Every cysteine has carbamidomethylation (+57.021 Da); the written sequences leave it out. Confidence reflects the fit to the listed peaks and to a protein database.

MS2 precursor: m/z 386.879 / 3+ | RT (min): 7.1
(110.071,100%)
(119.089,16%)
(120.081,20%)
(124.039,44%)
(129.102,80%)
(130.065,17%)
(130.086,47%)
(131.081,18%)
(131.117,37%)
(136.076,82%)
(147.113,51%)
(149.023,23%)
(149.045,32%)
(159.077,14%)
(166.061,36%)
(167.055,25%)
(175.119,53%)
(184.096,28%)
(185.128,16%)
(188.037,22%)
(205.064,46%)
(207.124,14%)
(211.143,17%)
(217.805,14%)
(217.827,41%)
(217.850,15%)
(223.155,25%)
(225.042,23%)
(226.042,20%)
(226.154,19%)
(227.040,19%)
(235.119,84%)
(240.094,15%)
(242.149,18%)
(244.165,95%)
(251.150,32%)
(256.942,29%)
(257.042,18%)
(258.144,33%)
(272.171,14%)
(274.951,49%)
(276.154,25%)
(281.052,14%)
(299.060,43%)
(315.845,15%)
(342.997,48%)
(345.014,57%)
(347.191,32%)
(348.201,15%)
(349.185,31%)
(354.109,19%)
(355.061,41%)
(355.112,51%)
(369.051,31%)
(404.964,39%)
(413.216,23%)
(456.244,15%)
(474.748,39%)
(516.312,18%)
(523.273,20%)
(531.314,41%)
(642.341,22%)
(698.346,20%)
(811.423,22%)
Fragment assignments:
147.113 y1 +K
276.154 y2 +E
413.216 y3 +H
698.346 y5 +GK(succ)
811.423 y6 +L
474.748 y7^2+ +H
523.273 y8^2+ +P
349.185 y8^3+
211.143 b2 +LP
348.201 b3 +H
129.102 y1-H2O
130.086 y1-NH3
258.144 y2-H2O
110.071 immonium H
Candidate sequences:
* LPHLGK(succ)HEK: 99%
PTMs: succinylation on K6 | Formula: C52H83N15O15 | Explained intensity: 25% | Protein: Creatine kinase B-type (Ckb, Q04447) | Residues: 299-307 | Precursor neutral mass: 1157.615 Da

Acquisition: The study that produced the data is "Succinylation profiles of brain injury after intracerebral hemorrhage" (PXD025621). The sample under study is from Mus musculus. Sample details: strain: C57BL/6; material: brain tissue; treatment: sham (saline injection); time: 3 days after surgery; extract: succinyllysine-enriched peptides. enzyme=trypsin. MS instrument: Q Exactive HF | fragmentation: HCD.